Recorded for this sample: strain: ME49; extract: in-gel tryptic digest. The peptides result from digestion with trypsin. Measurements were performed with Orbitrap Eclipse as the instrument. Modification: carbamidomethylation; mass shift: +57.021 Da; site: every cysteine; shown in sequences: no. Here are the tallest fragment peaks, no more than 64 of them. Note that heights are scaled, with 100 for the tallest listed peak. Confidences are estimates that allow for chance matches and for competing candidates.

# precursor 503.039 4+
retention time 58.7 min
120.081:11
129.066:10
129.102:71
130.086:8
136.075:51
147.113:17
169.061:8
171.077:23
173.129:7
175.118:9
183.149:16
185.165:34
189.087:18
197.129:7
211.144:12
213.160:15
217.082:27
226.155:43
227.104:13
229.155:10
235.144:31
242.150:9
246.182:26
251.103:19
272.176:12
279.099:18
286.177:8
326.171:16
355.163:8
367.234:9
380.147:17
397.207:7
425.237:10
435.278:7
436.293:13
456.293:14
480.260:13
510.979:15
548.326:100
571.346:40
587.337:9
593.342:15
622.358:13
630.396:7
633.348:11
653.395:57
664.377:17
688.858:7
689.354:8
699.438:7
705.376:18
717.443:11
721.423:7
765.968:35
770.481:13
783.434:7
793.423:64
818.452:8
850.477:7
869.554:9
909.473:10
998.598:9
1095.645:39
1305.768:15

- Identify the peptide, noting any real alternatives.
  TDYVPKPLPEVAKPVEVK
Certainty: 99%

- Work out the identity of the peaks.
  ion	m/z
y1-H2O	129.102
y1-NH3	130.086
imm. Y	136.075
y1	147.113
internal-PL-CO	183.149
a2	189.087
internal-VP	197.129
internal-PL	211.144
b2	217.082
internal-PK	226.155
internal-PE	227.104
y2-NH3	229.155
y2	246.182
internal-DY-CO	251.103
internal-DY	279.099
y5²⁺	286.177
internal-PEV	326.171
b3	380.147
internal-PEVA	397.207
internal-PVEV	425.237
y8²⁺	435.278
internal-PKPL	436.293
y14³⁺	510.979
y10²⁺	548.326
y5	571.346
internal-PEVAKP	622.358
y12²⁺	653.395
y6	699.438
y13²⁺	717.443
y14²⁺	765.968
y7	770.481
y8	869.554
y9	998.598
y10	1095.645
y12	1305.768

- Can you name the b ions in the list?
  b2 and b3.